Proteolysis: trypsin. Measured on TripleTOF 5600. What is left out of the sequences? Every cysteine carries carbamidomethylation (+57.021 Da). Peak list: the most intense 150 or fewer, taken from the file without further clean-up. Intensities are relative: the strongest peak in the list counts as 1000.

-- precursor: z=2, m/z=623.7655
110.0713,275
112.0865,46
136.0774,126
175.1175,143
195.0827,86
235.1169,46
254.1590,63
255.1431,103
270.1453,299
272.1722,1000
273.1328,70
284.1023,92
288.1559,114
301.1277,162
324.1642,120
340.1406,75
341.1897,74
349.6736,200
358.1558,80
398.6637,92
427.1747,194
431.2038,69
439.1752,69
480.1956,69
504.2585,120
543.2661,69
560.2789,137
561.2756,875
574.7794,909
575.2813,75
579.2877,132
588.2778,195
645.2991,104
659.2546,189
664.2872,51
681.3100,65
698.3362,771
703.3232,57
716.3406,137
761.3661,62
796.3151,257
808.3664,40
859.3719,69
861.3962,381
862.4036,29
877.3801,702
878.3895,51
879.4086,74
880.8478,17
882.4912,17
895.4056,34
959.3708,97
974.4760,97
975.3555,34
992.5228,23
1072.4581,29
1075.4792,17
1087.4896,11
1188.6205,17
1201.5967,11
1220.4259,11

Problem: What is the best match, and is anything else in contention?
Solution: SSLYHGYS(+79.97)PR - 99%

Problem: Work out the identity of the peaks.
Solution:
ion	m/z
y2	272.1722
p-H3PO4++	574.7794
y5-H3PO4	561.2756
y6-H3PO4	698.3362
b8-H3PO4	877.3801
y7-H3PO4	861.3962
b3-H2O	270.1453
imm H	110.0713
y6	796.3151
y6-H3PO4++	349.6736
b5	588.2778
y5	659.2546
YH internal	301.1277
y1	175.1175
imm Y	136.0774
y4-H3PO4	504.2585
b3	288.1559
b6	645.2991
y2-NH3	255.1431
y7	959.3708
y8-H3PO4	974.4760
y6++	398.6637
p-H3PO4++ isotope	575.2813
y3-H3PO4	341.1897
YH-CO internal	273.1328
y3	439.1752
y7++	480.1956
y7-H3PO4++	431.2038
y2-H2O	254.1590
b8-H3PO4 isotope	878.3895
imm R-NH3	112.0865
b7	808.3664
b8	975.3555
y8	1072.4581
y7-H3PO4 isotope	862.4036

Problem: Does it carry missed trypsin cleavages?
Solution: Zero missed sites.